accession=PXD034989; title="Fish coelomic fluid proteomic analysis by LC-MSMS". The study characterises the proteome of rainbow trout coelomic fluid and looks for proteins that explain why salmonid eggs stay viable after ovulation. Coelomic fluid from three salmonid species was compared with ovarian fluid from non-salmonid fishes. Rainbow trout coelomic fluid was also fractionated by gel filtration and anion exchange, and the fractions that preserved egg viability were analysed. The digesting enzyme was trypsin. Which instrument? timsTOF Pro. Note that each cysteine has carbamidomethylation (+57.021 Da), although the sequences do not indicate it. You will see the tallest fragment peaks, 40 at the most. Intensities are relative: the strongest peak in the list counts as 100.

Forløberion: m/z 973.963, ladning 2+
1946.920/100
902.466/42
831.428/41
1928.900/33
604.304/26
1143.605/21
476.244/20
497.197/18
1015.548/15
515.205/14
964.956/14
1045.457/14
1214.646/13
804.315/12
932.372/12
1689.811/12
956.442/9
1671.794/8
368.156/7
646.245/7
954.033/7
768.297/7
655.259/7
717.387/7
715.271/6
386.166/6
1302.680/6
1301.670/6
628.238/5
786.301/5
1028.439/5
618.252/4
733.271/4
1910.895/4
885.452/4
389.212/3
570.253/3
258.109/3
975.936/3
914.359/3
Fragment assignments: [(389.212, "y3+ +DVR"), (476.244, "y4+ +S"), (604.304, "y5+ +Q"), (717.387, "y6+ +L"), (831.428, "y7+ +N"), (902.466, "y8+ +A"), (1015.548, "y9+ +L"), (1143.605, "y10+ +Q"), (1214.646, "y11+ +A"), (1301.670, "y12+ +S"), (1689.811, "y15+ +QEM"), (258.109, "b2+ +EQ"), (386.166, "b3+ +Q"), (515.205, "b4+ +E"), (646.245, "b5+ +M"), (733.271, "b6+ +S"), (804.315, "b7+ +A"), (932.372, "b8+ +Q"), (1045.457, "b9+ +L"), (1671.794, "y15-H2O+"), (368.156, "b3-H2O+"), (497.197, "b4-H2O+"), (628.238, "b5-H2O+"), (715.271, "b6-H2O+"), (786.301, "b7-H2O+"), (914.359, "b8-H2O+"), (1028.439, "b9-NH3+"), (618.252, "a5+"), (964.956, "p-H2O++"), (1946.920, "p+"), (1302.680, "y12+ isotope")]
Peptide: EQQEMSAQLANLQSDVR (99%)
Modifications: none; Chemical formula: C78H131N25O31S; Theoretical neutral mass: 1945.9164 Da; Explained intensity: 86%; Neutral mass: 1945.911 Da; Order not shown by the fragments: E1-Q2, D15-R17